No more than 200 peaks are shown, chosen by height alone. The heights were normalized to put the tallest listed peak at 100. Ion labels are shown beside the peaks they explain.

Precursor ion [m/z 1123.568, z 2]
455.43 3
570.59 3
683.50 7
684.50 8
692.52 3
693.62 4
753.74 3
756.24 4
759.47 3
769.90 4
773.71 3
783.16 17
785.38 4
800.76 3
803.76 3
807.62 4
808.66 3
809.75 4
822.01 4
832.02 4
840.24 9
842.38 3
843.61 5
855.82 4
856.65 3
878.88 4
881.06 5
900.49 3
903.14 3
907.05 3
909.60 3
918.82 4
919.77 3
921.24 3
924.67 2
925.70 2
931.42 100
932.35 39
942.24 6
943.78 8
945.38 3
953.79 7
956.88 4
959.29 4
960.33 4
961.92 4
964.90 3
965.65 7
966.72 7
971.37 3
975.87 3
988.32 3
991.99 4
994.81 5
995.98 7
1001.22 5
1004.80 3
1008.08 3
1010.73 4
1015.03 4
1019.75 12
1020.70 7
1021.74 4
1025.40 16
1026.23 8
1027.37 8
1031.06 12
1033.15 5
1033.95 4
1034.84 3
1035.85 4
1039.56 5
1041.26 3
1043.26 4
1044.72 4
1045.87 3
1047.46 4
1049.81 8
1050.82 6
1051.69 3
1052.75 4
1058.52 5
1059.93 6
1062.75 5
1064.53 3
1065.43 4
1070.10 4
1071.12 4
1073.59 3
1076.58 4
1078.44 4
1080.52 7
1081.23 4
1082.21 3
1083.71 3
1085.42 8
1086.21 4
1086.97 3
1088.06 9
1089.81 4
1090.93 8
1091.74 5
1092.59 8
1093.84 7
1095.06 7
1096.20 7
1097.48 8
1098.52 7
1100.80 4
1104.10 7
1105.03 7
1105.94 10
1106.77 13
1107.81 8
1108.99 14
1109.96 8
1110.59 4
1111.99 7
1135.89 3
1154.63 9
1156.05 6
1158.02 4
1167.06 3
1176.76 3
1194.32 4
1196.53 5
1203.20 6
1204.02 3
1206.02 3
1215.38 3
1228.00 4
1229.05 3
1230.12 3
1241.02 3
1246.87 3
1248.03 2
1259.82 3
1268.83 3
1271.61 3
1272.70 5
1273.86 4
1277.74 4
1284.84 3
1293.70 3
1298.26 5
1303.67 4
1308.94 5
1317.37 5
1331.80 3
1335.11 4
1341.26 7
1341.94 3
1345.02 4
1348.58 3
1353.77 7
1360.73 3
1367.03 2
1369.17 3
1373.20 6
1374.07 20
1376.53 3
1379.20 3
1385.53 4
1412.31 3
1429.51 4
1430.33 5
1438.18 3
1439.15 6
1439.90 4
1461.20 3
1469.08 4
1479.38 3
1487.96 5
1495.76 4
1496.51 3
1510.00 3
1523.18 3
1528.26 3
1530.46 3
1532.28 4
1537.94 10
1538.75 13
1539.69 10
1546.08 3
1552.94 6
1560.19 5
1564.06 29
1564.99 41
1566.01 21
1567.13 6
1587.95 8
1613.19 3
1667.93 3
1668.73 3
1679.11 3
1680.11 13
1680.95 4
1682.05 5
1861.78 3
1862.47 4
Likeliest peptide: unassigned

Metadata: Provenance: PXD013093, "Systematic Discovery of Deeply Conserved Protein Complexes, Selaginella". The specimen is from Selaginella moellendorffii. Experimental condition: run type: fraction series; material: green tissue; extract: native protein extract, size exclusion chromatography; fraction: SEC fraction 06. The proteins were cleaved with trypsin. Instrument: Orbitrap Fusion Lumos. Fragment m/z values are accurate only to about 0.5.